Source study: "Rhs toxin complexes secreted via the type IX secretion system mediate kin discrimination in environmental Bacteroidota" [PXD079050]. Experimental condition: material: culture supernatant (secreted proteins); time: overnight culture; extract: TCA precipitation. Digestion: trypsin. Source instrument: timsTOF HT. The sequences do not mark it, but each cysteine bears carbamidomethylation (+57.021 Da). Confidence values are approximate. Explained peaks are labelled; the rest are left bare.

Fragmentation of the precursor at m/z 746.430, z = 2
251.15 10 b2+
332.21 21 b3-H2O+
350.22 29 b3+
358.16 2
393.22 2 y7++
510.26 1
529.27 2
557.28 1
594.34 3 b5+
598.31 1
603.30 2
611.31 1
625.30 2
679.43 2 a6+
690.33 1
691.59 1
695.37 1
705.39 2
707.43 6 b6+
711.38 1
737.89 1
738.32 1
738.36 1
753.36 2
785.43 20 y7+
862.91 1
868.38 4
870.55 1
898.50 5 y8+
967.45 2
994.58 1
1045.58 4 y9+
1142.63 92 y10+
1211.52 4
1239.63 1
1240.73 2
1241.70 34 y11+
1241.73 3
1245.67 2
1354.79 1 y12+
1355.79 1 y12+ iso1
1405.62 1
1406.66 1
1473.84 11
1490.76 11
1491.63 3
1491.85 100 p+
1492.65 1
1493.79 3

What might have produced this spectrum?
* HLVPFLPTNANIR: 0.99

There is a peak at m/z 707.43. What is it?
The peak at m/z 707.43 is b6+: the first 6 residues (HLVPFL), charge 1+.

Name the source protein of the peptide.
glycine dehydrogenase (aminomethyl-transferring) (gcvP, A0A3M7TGG4), residues 723 to 735.

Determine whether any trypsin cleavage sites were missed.
None present.